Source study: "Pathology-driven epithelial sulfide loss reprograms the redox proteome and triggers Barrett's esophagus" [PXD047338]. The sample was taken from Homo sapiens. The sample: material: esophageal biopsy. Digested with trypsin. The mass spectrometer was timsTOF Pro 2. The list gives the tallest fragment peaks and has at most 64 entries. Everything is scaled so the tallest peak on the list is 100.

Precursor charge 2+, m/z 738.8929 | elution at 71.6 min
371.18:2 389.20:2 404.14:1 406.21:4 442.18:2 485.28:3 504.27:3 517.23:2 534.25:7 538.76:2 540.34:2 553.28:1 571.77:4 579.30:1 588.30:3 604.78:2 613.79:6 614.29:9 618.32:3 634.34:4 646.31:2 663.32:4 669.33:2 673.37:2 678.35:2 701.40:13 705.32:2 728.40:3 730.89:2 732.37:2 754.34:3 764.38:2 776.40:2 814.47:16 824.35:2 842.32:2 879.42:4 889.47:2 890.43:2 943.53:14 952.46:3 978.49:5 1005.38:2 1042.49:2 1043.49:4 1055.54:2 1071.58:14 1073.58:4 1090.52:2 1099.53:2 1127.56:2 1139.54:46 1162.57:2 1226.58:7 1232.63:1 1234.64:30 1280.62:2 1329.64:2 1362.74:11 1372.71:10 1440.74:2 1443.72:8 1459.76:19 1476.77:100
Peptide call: NKYQELINDIAR (very high)
Formula: C64H105N19O21
Bonds covered: 7 of 11
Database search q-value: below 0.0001
Species: Homo sapiens
Order taken from the database: N8-R12
Fragment ions: y5 = 588.30, y6 = 701.40, y7 = 814.47, y8 = 943.53, y9 = 1071.58, y10 = 1234.64, y11 = 1362.74, b3 = 406.21, b5 = 663.32, b6 = 776.40, b7 = 889.47, p = 1476.77, internal-YQEL = 534.25